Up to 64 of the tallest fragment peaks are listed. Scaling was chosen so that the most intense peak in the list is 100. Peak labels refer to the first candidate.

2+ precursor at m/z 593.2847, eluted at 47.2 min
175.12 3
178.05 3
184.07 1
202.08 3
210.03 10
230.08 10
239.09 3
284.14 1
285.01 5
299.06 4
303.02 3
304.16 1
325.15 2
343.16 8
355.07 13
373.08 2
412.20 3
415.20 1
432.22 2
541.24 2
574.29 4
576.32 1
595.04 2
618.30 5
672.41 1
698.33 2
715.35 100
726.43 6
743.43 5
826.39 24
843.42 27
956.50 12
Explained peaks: y1 +R at 175.12, y2 +E at 304.16, y3 +Q at 432.22, y4 +W at 618.30, y5 +P at 715.35, y6 +Q at 843.42, y7 +I at 956.50, b2 +ND at 230.08, b3 +I at 343.16, y3-NH3 at 415.20, y5-NH3 at 698.33, y6-NH3 at 826.39, b3-H2O at 325.15, a2 at 202.08, internal QPW at 412.20, internal PWQE at 541.24
Candidate peptides:
  NDIQPWQER, firm, 99%
Explained intensity: 76% | Taxon: Chlamydomonas reinhardtii | Measured neutral mass: 1184.555 Da | Residues the ladder does not order: N1-D2

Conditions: The specimen is from Chlamydomonas reinhardtii. Recorded for this sample: material: isolated lipid droplets; treatment: nitrogen starvation; genotype: wild type. Protease: trypsin. The mass spectrometer used for acquisition was Q Exactive HF.